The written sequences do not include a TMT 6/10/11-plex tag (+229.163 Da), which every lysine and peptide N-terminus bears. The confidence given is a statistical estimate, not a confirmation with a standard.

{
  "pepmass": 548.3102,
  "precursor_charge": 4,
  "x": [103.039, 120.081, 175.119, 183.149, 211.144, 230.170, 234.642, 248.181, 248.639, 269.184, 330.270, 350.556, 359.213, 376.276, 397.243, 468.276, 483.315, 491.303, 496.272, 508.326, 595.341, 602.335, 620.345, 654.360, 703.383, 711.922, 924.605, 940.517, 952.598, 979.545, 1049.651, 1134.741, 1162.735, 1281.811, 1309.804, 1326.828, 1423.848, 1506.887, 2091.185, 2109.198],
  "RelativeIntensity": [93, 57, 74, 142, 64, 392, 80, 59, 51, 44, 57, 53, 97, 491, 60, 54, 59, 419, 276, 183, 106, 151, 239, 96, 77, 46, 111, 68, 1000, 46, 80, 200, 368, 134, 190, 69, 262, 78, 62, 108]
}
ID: EHVKPLFNM(ox)EN(deam)K [99%]
Modifications: oxidation on M9 and deamidation on N11 | Precursor mass error: -0.3 ppm | Bonds covered: 11 of 11 | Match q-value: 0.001 | Organism: Canis lupus | Observed mass: 2189.212 Da
Peak identities: y1 = 376.276, y2 = 491.303, y3 = 620.345, b1 = 359.213, b2 = 496.272, b2(2+) = 248.639, b3 = 595.341, b4 = 952.598, b5 = 1049.651, b5(3+) = 350.556, b6 = 1162.735, b7 = 1309.804, b8 = 1423.848, y3-H2O = 602.335, y4-CH4SO = 703.383, b9-CH4SO = 1506.887, a2 = 468.276, a4 = 924.605, a6 = 1134.741, a7 = 1281.811, internal PL-CO = 183.149, internal PL = 211.144, imm F = 120.081, tag ion = 230.170

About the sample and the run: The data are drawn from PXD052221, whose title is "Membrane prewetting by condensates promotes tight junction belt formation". Sample organism: Canis lupus familiaris. The sample: strain: MDCK-II. The protein sample was treated with trypsin for digestion. Instrument for these spectra: Orbitrap Fusion Lumos.